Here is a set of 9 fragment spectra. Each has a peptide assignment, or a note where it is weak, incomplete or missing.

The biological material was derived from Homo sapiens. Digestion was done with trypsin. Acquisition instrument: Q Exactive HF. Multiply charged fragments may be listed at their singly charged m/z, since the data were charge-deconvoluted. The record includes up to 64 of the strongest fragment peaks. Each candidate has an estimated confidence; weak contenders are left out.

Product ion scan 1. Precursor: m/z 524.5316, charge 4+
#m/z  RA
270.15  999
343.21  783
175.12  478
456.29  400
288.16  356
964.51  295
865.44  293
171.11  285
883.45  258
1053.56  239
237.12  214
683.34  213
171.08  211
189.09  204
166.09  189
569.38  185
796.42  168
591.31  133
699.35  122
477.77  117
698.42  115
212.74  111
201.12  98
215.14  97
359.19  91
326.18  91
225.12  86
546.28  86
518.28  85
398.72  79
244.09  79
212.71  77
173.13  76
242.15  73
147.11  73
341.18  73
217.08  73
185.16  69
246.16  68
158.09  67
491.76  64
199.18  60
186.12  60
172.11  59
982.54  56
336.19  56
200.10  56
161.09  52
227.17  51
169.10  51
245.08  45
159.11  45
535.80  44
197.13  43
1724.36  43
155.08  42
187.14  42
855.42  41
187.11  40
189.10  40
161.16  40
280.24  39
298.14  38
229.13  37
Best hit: ASLHHHISVAQTDELLPAR (0.99)
Annotated peaks: 158.09 = y1-NH3, 159.11 = int(SV-CO), 169.10 = int(PA), 171.11 = int(VA), 172.11 = y3++, 173.13 = int(SL-CO), 175.12 = y1, 187.11 = int(SV), 189.09 = int(TD-CO), 199.18 = int(LL-CO), 200.10 = int(AQ), 201.12 = int(SL), 217.08 = int(TD), 227.17 = int(LL), 229.13 = y2-NH3, 245.08 = int(DE), 246.16 = y2, 326.18 = y3-NH3, 343.21 = y3, 398.72 = b7++, 456.29 = y4, 491.76 = b9++, 518.28 = b10-H2O++, 546.28 = b5, 569.38 = y5, 591.31 = b11++, 683.34 = b6, 698.42 = y6, 699.35 = b13++, 796.42 = b7, 865.44 = b8-H2O, 883.45 = b8, 964.51 = b9-H2O, 1053.56 = b10

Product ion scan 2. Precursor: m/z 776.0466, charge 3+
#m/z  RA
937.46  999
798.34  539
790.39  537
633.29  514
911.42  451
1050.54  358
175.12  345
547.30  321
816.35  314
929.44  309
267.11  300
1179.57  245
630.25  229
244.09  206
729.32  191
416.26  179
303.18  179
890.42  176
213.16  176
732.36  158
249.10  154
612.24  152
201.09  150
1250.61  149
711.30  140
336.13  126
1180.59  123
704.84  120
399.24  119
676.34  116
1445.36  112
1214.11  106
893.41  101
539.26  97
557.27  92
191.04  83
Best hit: EHSFEVSLFAELFNEMLQR (0.99)
Annotated peaks: 175.12 = y1, 201.09 = int(AE), 244.09 = int(NE), 249.10 = b2-H2O, 267.11 = b2, 303.18 = y2, 336.13 = b3-H2O, 399.24 = y3-NH3, 416.26 = y3, 547.30 = y4, 612.24 = b5-H2O, 630.25 = b5, 676.34 = y5, 711.30 = b6-H2O, 729.32 = b6, 790.39 = y6, 798.34 = b7-H2O, 816.35 = b7, 890.42 = b15++, 911.42 = b8-H2O, 929.44 = b8, 937.46 = y7, 1050.54 = y8, 1179.57 = y9, 1250.61 = y10

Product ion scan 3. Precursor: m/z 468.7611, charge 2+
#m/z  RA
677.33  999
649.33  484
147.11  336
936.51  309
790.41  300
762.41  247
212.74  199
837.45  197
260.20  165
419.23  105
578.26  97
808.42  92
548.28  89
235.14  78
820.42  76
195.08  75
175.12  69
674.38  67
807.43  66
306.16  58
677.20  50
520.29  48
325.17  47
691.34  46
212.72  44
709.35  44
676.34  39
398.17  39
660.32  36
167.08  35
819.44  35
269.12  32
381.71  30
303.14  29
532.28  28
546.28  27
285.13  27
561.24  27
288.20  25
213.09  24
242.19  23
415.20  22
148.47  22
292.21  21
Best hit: VYREELK (0.99)
Annotated peaks: 147.11 = y1, 235.14 = a2, 242.19 = y2-H2O, 260.20 = y2, 419.23 = b3, 520.29 = a4, 548.28 = b4, 578.26 = int(YREE), 649.33 = a5, 674.38 = y5, 677.33 = b5, 762.41 = a6, 790.41 = b6, 819.44 = y6-H2O, 820.42 = y6-NH3, 837.45 = y6, 936.51 = precursor

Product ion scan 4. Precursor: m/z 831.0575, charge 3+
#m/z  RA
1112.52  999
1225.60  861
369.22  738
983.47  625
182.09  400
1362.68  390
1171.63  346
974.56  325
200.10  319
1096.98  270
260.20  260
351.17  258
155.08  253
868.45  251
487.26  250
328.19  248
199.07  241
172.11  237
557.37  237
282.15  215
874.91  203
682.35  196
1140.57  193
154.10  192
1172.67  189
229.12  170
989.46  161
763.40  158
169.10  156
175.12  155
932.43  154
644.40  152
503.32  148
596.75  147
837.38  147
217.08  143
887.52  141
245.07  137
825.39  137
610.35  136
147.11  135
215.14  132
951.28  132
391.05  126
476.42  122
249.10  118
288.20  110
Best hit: QAVSELDEEQHLEDEELQPPR (0.99)
Annotated peaks: 172.11 = a2, 175.12 = y1, 182.09 = b2-H2O, 199.07 = int(SE-H2O), 200.10 = b2, 217.08 = int(SE), 229.12 = int(LD), 282.15 = b3-NH3, 369.22 = y3, 825.39 = precursor-NH3+++, 868.45 = y7, 874.91 = y14++, 932.43 = y15++, 983.47 = y8, 1096.98 = y18++, 1112.52 = y9, 1225.60 = y10, 1362.68 = y11

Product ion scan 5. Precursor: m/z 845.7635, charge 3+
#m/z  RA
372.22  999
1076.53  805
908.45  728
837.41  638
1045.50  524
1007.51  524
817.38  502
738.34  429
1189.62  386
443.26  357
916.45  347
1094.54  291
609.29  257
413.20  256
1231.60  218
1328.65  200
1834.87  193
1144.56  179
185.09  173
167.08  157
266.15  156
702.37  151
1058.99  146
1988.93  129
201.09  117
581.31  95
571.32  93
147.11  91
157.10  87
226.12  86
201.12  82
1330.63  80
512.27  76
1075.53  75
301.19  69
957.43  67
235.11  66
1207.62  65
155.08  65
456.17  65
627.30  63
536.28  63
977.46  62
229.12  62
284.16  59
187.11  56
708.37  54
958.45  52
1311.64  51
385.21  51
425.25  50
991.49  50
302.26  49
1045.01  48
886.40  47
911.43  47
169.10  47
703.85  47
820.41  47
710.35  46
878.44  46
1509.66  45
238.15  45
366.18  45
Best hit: AEVTAHEVAVSLPSVEVDMQAPGAK (0.99)
Annotated peaks: 147.11 = y1, 155.08 = int(PG), 157.10 = int(PS-CO), 167.08 = int(PS-H2O), 169.10 = int(AP), 185.09 = int(PS), 187.11 = int(VS), 201.09 = b2, 201.12 = y2-NH3, 226.12 = int(APG), 229.12 = int(EV), 266.15 = int(PSV-H2O), 284.16 = int(PSV), 366.18 = int(HEV), 372.22 = y4, 385.21 = int(SLPS), 413.20 = int(PSVE), 443.26 = y5, 512.27 = int(PSVEV), 571.32 = y6, 581.31 = a6, 609.29 = b6, 627.30 = int(PSVEVD), 710.35 = a7, 738.34 = b7, 817.38 = y8, 837.41 = b8, 908.45 = b9, 916.45 = y9, 1007.51 = b10, 1045.50 = y10, 1076.53 = b11-H2O, 1094.54 = b11, 1144.56 = y11, 1189.62 = b12-H2O, 1207.62 = b12, 1231.60 = y12, 1328.65 = y13

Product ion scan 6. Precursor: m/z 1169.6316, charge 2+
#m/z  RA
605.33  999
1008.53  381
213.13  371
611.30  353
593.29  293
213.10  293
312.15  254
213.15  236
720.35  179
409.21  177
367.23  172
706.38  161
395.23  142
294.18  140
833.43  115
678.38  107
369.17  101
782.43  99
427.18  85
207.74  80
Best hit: [-17.0265]-QLGLDTLGNIAAELLLDPVDFK (0.90)
Annotated peaks: 294.18 = y2, 312.15 = int(DPV), 367.23 = a4, 395.23 = b4, 409.21 = y3, 427.18 = int(DPVD), 593.29 = b6-H2O, 605.33 = y5, 611.30 = b6, 706.38 = b7-H2O, 720.35 = y6, 833.43 = y7, 1008.53 = b10

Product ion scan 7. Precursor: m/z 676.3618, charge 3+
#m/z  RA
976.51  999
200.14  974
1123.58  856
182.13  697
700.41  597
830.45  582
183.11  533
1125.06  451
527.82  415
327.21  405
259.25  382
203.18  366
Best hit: KAVAWMRAHAGSTMPSVVK (0.60); alternatively something unlisted (0.40)
Annotated peaks: 182.13 = b2-H2O, 183.11 = b2-NH3, 200.14 = b2, 830.45 = y8-H2O, 976.51 = y10

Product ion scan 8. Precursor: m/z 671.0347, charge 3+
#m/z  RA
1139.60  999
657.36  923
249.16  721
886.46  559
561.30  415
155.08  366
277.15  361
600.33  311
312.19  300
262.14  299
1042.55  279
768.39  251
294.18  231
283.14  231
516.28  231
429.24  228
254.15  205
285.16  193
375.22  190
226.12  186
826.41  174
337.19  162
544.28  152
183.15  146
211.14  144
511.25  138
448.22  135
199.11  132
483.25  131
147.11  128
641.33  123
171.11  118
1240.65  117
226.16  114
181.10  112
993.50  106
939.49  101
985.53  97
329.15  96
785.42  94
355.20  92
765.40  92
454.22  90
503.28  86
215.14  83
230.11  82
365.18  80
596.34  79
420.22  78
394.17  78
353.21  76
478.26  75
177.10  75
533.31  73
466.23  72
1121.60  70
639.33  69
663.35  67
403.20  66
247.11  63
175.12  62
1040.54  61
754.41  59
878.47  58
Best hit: YILGNPLTPGVTQGPQIDK (0.99)
Annotated peaks: 147.11 = y1, 155.08 = int(PG), 171.11 = int(LG), 181.10 = int(TP-H2O), 183.15 = int(PL-CO), 199.11 = int(TP), 211.14 = int(PL), 215.14 = int(LT), 226.12 = int(PQ), 230.11 = int(TQ), 249.16 = a2, 254.15 = int(PGV), 262.14 = y2, 277.15 = b2, 283.14 = int(QGP), 285.16 = int(LGN), 294.18 = int(PLT-H2O), 312.19 = int(PLT), 355.20 = int(TPGV), 375.22 = y3, 429.24 = b4-H2O, 483.25 = int(PGVTQ), 503.28 = y4, 533.31 = a5, 544.28 = b5-NH3, 561.30 = b5, 600.33 = y5, 641.33 = b6-NH3, 657.36 = y6, 754.41 = b7-NH3, 768.39 = y7-NH3, 785.42 = y7, 886.46 = y8, 985.53 = y9, 1042.55 = y10, 1121.60 = y11-H2O, 1139.60 = y11, 1240.65 = y12

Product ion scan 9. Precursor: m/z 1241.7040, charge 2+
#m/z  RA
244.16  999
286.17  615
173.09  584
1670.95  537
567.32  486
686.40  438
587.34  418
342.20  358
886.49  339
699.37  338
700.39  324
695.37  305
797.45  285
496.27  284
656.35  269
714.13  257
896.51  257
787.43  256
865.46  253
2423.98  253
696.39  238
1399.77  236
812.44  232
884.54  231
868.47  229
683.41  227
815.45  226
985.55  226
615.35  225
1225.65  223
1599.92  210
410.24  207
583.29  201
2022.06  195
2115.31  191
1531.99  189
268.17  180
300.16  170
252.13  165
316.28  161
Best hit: TALLDAAGVASLLTTAEVVVTEIPK (0.90)
Annotated peaks: 173.09 = b2, 244.16 = y2, 268.17 = b3-H2O, 286.17 = b3, 342.20 = int(LLD), 496.27 = b5-H2O, 567.32 = b6-H2O, 587.34 = y5, 656.35 = b7, 686.40 = y6, 695.37 = b8-H2O, 812.44 = b9, 884.54 = y8, 1599.92 = y15, 1670.95 = y16